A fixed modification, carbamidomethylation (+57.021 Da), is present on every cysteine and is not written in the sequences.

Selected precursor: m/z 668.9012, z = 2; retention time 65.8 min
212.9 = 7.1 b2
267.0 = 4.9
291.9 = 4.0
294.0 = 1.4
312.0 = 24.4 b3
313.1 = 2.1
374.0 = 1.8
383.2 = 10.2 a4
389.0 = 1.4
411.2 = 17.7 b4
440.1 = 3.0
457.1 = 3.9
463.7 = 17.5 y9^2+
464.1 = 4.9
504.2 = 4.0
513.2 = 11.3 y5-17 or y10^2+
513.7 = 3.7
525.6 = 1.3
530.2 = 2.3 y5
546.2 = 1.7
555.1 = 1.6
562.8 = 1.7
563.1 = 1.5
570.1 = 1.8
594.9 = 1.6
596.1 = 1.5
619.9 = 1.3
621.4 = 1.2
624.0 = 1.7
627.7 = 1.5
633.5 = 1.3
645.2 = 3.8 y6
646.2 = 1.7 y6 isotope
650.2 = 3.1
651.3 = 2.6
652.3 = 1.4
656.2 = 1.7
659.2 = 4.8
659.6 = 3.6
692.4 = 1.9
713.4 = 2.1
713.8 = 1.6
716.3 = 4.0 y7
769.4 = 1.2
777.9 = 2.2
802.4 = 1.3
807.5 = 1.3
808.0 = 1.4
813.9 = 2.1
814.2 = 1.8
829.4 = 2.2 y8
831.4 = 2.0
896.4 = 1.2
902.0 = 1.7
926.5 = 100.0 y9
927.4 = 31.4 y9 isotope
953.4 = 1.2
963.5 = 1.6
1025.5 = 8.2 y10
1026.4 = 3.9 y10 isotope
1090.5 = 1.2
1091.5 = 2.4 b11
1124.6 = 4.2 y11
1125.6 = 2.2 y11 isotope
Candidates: {"VLVVPIADGVQAR": "99%"}
Precursor error: +0.3 ppm
Share of listed intensity explained: 72%
Bonds covered: 8 of 12
Precursor neutral mass: 1335.788 Da
Order not fixed by the main ion series: V1-L2, G9-Q11, A12-R13

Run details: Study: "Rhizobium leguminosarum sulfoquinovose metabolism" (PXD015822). Origin (species): Rhizobium cf. leguminosarum. Sample details: material: whole cell lysate; treatment: sulfoquinovose. Proteins were digested with trypsin. Tandem mass spectra were obtained on LTQ Orbitrap Elite by means of CID fragmentation. The fragment scans are low resolution (about ±0.5 m/z).